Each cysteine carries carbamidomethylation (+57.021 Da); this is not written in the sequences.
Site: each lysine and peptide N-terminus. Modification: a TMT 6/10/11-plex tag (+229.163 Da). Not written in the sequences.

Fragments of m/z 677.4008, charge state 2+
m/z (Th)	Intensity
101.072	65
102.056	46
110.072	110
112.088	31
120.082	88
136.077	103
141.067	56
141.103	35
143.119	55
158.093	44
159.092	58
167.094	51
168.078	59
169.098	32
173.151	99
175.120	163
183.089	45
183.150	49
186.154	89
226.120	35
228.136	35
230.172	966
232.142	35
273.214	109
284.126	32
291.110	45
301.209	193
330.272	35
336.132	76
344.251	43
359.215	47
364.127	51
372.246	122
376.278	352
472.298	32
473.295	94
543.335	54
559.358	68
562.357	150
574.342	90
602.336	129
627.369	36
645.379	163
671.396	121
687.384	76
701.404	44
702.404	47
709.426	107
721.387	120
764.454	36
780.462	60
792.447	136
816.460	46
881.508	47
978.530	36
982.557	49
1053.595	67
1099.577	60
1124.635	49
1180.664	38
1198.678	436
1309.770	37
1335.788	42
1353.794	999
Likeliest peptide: AATTAFWK, near certain
Chemical formula: C59[13C]8H102N12[15N]2O15 | Precursor mass error: +0.9 ppm | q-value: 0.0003 | From protein: Elongation factor G (fusA, Q0K611) | Position in protein: 66-73 | Species: Cupriavidus necator | Cleavage: one end was not made by the enzyme
Matched peaks:
- 376.28: y1
- 562.36: y2
- 709.43: y3
- 780.46: y4
- 881.51: y5
- 982.56: y6
- 1053.60: y7
- 301.21: b1
- 372.25: b2
- 473.30: b3
- 574.34: b4
- 645.38: b5
- 792.45: b6
- 978.53: b7
- 627.37: b5-H2O
- 273.21: a1
- 344.25: a2
- 764.45: a6
- 1353.79: prec
- 120.08: imm(F)
- 159.09: imm(W)
- 230.17: cleaved tag

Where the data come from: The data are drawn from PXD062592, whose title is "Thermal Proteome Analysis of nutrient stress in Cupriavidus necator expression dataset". Taxonomy: Cupriavidus necator H16. Sample conditions: strain: H16; material: cells. Protease used: trypsin. The experiment used Q Exactive as its mass spectrometer. The peak lists were processed by MaxQuant, which moves fragments of known charge to their 1+ m/z.